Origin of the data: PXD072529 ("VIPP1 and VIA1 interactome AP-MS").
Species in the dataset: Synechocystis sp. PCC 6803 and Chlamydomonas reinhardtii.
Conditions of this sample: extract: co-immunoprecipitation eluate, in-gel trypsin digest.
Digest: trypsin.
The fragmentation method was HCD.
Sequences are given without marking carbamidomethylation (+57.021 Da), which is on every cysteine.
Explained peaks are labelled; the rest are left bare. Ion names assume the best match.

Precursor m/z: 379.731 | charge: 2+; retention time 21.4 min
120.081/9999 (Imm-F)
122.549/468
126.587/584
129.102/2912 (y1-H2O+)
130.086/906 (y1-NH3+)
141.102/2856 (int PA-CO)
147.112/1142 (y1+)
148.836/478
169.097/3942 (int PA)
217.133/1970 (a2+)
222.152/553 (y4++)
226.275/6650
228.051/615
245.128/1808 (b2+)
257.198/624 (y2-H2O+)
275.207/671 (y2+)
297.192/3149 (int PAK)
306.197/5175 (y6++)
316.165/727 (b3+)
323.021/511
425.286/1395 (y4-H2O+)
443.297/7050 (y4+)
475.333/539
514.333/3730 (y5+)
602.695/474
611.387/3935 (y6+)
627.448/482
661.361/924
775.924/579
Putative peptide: FPAPAKK [99%]
Formula: C37H59N9O8
Calculated monoisotopic mass: 757.4487 Da
Intensity explained: 81%
Cleavages seen: 5 of 6
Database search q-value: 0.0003
Observed mass: 757.447 Da